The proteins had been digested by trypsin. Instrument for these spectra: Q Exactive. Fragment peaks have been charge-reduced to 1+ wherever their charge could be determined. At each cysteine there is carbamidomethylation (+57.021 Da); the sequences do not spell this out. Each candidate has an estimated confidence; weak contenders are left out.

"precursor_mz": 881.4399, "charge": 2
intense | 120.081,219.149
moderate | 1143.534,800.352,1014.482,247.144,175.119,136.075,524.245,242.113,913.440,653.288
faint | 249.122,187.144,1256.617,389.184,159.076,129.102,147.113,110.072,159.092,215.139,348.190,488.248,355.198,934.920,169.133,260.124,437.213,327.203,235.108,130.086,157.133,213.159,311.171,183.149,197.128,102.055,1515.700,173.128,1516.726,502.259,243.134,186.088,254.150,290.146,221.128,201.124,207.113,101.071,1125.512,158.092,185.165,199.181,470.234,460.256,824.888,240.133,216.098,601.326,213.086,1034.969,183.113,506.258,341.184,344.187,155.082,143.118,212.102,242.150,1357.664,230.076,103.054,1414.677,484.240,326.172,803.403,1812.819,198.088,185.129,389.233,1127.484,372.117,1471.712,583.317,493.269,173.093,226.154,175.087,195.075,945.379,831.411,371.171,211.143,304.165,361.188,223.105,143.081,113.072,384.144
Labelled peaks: y1 +R (175.119); y2 +D (290.146); y3 +F (437.213); y4 +S (524.245); y5 +E (653.288); y6 +F (800.352); y7 +L (913.440); y8 +T (1014.482); y9 +E (1143.534); y10 +I (1256.617); y11 +T (1357.664); y12 +G (1414.677); b2 +VF (247.144); b3 +T (348.190); b5 +GT (506.258); y1-17 (158.092); y9-18 (1125.512); b5-18 (488.248); b6-18 (601.326); a2 (219.149); internal-TG (159.076); internal-TI-28 (187.144); internal-TI-18 (197.128); internal-SF-28 (207.113); internal-TI (215.139); internal-FT-28 (221.128); internal-SF (235.108); internal-TGT-18 (242.113); internal-IE (243.134); internal-FT (249.122); internal-TGT (260.124); imm. E (102.055); imm. F (120.081)
Candidate peptides: {"VFTGTIETLFESFDR": "99%"}
Modified residues: none; Calculated monoisotopic mass: 1760.8621 Da; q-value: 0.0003; Neutral mass: 1760.865 Da